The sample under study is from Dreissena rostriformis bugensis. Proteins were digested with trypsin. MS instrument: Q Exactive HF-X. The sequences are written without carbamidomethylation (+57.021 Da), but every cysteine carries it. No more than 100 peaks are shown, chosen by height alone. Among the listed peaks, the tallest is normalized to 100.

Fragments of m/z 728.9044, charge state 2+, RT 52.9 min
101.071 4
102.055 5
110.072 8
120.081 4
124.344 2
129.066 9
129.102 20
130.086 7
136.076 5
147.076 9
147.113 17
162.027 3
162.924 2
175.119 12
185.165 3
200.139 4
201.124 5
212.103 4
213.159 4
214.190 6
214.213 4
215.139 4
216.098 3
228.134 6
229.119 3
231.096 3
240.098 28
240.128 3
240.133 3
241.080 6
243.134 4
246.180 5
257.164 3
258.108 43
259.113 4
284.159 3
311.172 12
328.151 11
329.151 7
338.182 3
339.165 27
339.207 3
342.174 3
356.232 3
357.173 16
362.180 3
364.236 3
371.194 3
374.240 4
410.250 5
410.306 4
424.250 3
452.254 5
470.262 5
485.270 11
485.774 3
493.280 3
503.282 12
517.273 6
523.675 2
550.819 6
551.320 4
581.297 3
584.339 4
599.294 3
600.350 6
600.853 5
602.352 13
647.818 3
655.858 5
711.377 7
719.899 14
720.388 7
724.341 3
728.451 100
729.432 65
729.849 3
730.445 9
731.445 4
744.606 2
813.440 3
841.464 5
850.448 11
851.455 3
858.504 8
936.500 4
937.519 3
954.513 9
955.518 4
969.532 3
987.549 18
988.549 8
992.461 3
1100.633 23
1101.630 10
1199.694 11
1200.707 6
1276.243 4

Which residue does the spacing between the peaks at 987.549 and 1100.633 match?
They sit 113.084 apart, and that matches leucine or isoleucine (L/I) (residue mass 113.084).

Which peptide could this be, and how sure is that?
- EQVLEQKVEQVK (99%)

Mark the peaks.
mz,ion
258.108,b_2+
240.098,b_2-H2O+
339.165,b_3-H2O+
1100.633,y_9+
129.102,y_1-H2O+
987.549,y_8+
147.113,y_1+
357.173,b_3+
719.899,p-H2O++
602.352,y_5+
503.282,y_4+
1199.694,y_10+
485.270,y_4-H2O+
1101.630,y_9+ 13C
954.513,b_8+
858.504,y_7+
988.549,y_8+ 13C
130.086,y_1-NH3+
720.388,p-NH3++
228.134,internal QV
550.819,y_9++
241.080,b_2-NH3+
1200.707,y_10+ 13C
600.350,y_10++
246.180,y_2+
600.853,y_10++ 13C
841.464,y_7-NH3+
201.124,internal VE-CO
452.254,b_4-H2O+
655.858,b_11++
470.262,b_4+
102.055,a_1+
936.500,b_8-H2O+
243.134,internal LE
259.113,b_2+ 13C
584.339,y_5-H2O+
101.071,imm Q
213.159,internal VL
955.518,b_8+ 13C
200.139,internal QV-CO
551.320,y_9++ 13C
215.139,internal LE-CO
374.240,y_3+
581.297,b_5-H2O+
969.532,y_8-H2O+
185.165,internal VL-CO
229.119,internal VE
599.294,b_5+
371.194,internal LEQ

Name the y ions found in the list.
y1, y2, y3, y4, y5, y7, y8, y9 and y10.

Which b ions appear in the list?
b2, b3, b4, b5, b8 and b11.

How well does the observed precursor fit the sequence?
Theory gives m/z 728.9039; the error is then +0.6 ppm.